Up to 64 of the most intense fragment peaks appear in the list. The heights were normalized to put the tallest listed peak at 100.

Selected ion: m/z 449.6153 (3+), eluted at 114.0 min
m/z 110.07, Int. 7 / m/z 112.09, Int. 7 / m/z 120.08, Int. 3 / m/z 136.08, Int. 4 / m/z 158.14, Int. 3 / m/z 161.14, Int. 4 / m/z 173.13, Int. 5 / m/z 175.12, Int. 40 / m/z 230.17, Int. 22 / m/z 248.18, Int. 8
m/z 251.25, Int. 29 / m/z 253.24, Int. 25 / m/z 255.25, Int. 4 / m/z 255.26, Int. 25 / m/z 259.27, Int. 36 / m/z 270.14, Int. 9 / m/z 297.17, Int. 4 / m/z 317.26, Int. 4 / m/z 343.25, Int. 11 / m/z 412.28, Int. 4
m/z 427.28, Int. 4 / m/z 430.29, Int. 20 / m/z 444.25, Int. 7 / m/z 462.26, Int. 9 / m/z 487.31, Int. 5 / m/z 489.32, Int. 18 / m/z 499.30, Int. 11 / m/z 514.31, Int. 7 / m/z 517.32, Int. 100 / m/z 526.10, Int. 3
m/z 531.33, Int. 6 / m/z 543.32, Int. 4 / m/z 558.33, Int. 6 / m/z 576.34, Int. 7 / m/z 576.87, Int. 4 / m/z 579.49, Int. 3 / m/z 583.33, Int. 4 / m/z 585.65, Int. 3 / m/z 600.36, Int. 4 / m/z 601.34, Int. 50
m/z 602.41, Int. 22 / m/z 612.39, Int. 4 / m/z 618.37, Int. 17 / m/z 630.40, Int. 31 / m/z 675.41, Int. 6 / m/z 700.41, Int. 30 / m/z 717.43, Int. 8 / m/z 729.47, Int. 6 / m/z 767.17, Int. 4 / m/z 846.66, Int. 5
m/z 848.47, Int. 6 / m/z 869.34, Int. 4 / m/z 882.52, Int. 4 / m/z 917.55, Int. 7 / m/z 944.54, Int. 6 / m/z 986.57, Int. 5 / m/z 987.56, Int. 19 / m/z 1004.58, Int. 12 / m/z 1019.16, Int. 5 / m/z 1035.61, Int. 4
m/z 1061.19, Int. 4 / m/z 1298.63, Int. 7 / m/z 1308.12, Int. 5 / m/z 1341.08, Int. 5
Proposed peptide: (tmt)-LSSIVSSLRR (confidence 0.99)
Monoisotopic mass: 1345.8244 Da
Share of listed intensity explained: 62%
Cleavages seen: 7 of 9
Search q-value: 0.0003
Taxon: Mytilus galloprovincialis
Annotation: 175.12 = y1; 531.33 = y4; 618.37 = y5; 717.43 = y6; 917.55 = y8; 1004.58 = y9; 343.25 = b1; 430.29 = b2; 517.32 = b3; 630.40 = b4; 729.47 = b5; 427.28 = y3-NH3; 514.31 = y4-NH3; 600.36 = y5-H2O; 601.34 = y5-NH3; 700.41 = y6-NH3; 986.57 = y9-H2O; 987.56 = y9-NH3; 412.28 = b2-H2O; 499.30 = b3-H2O; 612.39 = b4-H2O; 489.32 = a3; 602.41 = a4; 444.25 = int SSLR; 112.09 = imm(R-NH3); 230.17 = cleaved tag

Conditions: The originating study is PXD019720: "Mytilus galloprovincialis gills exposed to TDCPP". Sample species: Mytilus galloprovincialis. The sample: run type: fraction series; material: gills; mixed conditions: control, solvent control (acetone) and TDCPP 10 µg/L at 7 and 28 days; extract: high pH reversed-phase peptide fraction; fraction: fraction 8. Enzymatic digestion was performed using trypsin. Recorded on LTQ Orbitrap Elite.